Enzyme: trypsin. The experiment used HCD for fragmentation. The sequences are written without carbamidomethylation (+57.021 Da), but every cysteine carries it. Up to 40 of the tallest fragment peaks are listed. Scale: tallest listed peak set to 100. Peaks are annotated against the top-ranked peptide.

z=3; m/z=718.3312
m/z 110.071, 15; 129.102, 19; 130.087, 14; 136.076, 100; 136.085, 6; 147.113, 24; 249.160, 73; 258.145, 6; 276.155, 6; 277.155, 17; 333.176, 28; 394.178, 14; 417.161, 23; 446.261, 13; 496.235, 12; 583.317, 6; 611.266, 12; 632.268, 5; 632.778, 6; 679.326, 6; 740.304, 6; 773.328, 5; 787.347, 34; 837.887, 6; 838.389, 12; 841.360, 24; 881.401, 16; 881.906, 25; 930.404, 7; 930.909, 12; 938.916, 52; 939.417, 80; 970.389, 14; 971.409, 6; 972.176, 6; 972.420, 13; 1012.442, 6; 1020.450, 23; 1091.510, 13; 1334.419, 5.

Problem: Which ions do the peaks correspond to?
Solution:
- Imm-H, 110.071
- y1-H2O, 129.102
- y1-NH3, 130.087
- Imm-Y, 136.076
- y1, 147.113
- a2, 249.160
- y2-H2O, 258.145
- y2, 276.155
- b2, 277.155
- y3, 333.176
- y4, 446.261
- y5, 583.317
- b6-H2O, 632.268
- y14^2, 837.887
- y15^2, 881.401
- y15^2 iso1, 881.906
- b16-H2O^2, 930.404
- b16-NH3^2, 930.909
- y16^2, 938.916
- b16^2, 939.417
- y17^2, 1020.450

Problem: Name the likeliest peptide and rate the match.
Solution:
  LYDSGNFHQHQNEHIGEK | almost certain, 99%